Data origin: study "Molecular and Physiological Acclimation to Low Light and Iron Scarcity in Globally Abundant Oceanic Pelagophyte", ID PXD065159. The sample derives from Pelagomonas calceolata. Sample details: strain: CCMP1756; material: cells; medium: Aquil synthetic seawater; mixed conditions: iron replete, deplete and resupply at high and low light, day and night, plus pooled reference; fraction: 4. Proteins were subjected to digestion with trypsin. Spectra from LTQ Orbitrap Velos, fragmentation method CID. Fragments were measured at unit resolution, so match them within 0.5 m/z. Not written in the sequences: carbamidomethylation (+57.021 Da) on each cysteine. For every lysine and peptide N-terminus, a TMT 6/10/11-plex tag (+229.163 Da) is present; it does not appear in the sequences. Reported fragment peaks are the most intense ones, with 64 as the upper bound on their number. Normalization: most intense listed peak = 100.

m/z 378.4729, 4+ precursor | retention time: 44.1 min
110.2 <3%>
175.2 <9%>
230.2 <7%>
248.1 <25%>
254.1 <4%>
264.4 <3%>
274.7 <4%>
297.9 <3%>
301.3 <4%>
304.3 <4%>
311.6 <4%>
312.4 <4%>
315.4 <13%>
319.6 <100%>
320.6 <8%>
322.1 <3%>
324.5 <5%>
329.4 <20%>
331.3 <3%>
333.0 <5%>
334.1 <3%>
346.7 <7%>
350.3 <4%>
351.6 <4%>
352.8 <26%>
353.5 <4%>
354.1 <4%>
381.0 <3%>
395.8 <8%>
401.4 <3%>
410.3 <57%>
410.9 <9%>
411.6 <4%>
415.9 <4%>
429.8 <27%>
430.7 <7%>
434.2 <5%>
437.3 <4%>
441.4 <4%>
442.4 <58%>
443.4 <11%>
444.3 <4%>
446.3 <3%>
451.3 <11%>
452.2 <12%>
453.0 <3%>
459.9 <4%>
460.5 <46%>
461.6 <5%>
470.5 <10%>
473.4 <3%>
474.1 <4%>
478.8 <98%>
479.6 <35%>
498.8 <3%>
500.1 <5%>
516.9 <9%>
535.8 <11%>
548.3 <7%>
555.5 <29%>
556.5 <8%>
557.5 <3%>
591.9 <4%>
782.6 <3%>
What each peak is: 319.6 -> y7^3; 478.8 -> y7^2; 442.4 -> b2; 410.3 -> y6^2; 555.5 -> b3; 352.8 -> y5^2; 329.4 -> b1; 443.4 -> b2 13C; 451.3 -> y3; 535.8 -> y8^2; 175.2 -> y1; 556.5 -> b3 13C; 548.3 -> y4; 304.3 -> y2; 591.9 -> y9^2; 301.3 -> a1; 110.2 -> imm(H)
Possible identities: {"VLLHDRPFER": "99%"}
Modifications: only the fixed ones; Calculated mass: 1509.8619 Da; Precursor mass error: +0.4 ppm; Intensity explained: 57%; Bonds covered: 9 of 9; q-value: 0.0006